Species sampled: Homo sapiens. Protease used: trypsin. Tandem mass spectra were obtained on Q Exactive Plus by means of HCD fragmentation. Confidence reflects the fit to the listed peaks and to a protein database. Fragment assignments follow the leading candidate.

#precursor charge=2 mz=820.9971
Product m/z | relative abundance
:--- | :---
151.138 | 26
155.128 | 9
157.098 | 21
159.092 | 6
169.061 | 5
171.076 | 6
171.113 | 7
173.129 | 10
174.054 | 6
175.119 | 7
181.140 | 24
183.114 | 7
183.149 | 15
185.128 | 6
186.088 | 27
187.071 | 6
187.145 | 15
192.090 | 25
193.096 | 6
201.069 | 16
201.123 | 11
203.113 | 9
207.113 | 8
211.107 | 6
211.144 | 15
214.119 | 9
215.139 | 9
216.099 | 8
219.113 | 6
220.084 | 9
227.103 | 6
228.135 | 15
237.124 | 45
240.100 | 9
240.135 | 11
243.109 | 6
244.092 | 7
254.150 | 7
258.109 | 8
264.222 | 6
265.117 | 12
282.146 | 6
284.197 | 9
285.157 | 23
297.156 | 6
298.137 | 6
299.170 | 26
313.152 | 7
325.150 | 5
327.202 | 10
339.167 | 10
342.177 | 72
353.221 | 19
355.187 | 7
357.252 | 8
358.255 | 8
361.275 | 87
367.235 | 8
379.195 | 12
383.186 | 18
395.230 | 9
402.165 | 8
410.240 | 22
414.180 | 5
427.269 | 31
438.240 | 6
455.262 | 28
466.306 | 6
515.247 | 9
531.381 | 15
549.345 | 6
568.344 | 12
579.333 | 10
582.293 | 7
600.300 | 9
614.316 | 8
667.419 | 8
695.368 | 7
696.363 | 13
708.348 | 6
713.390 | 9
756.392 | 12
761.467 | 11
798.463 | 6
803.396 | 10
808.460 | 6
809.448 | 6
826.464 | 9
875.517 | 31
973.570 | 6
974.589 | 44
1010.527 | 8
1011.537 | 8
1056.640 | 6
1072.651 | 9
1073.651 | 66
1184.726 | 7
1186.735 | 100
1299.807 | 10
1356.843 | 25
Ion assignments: {"y1": 151.138, "y2": 264.222, "y3": 361.275, "y5": 531.381, "y7": 761.467, "y8": 875.517, "y9": 974.589, "y10": 1073.651, "y11": 1186.735, "y12": 1299.807, "y13": 1356.843, "b2": 157.098, "b3": 285.157, "b4": 342.177, "b5": 455.262, "b6": 568.344, "b7": 667.419, "b4-NH3": 325.150, "b5-NH3": 438.240, "a5": 427.269, "internal EG-H2O": 169.061, "internal GI": 171.113, "internal IP-CO": 183.149, "internal QG": 186.088, "internal EG": 187.071, "internal IP": 211.144, "internal VN": 214.119, "internal NT": 216.099, "internal VQ": 228.135, "internal GII": 284.197, "internal QGI": 299.170, "internal NTEG": 402.165}
Top candidate: GVQGIIVVNTEGIPIK(+4) - firm, 99%
Modified residues: a SILAC label on K16
Formula: C74H125[2H]4N19O22
Calculated monoisotopic mass: 1639.9811 Da
Error: -0.9 ppm
Intensity explained: 54%
Bond coverage: 12 of 15
Protein match: Dynein light chain roadblock-type 1 (DYNLRB1, Q9NP97)
Position in protein: 16-31
Species: Homo sapiens
Precursor neutral mass: 1639.980 Da